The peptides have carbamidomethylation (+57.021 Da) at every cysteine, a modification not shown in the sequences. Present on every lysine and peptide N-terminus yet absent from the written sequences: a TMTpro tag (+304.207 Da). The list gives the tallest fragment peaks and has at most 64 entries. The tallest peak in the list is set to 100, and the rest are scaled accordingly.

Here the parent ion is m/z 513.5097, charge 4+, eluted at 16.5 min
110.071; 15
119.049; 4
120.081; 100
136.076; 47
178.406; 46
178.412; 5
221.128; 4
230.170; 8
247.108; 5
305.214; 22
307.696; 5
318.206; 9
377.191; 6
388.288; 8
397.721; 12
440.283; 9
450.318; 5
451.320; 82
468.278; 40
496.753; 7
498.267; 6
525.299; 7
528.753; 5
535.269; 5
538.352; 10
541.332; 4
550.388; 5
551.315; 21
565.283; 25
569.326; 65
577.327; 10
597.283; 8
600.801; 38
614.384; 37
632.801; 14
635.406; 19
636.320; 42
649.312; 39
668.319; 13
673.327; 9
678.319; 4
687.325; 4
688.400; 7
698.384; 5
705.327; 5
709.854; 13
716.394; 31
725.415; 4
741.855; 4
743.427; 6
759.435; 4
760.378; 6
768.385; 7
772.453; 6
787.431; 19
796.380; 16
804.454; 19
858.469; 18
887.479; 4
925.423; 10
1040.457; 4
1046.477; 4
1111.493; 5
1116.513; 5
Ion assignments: 451.32 (y1 +K), 614.38 (y2 +Y), 307.70 (y2^2), 772.45 (y4 +GT), 528.75 (y6^2 +M(ox)D(na)), 597.28 (y7^2 +H), 632.80 (y8^2 +A), 668.32 (y9^2 +A), 741.86 (y10^2 +F), 468.28 (b1 +Y), 569.33 (b2 +T), 716.39 (b3 +F), 787.43 (b4 +A), 858.47 (b5 +A), 498.27 (b6^2 +H), 496.75 (y6-64^2), 565.28 (y7-64^2), 600.80 (y8-64^2), 636.32 (y9-64^2), 709.85 (y10-64^2), 551.32 (b2-18), 698.38 (b3-18), 440.28 (a1), 541.33 (a2), 688.40 (a3), 759.44 (a4), 110.07 (Imm-H), 120.08 (Imm-F), 136.08 (Imm-Y), 305.21 (whole tag)
Candidate peptides: {"YTFAAHM(ox)DGTYK with a sodium ion in place of a proton (+21.982 Da) (unlocalised)": "90%"}
Protein match: Transmembrane emp24 domain-containing protein 2 (TMED2, Q15363)
Residues: 80-91

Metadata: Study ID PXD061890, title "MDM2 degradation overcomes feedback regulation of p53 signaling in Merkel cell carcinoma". Sample organism: Homo sapiens. Digestion protease: trypsin. How were the spectra acquired? On Orbitrap Fusion Lumos, using HCD.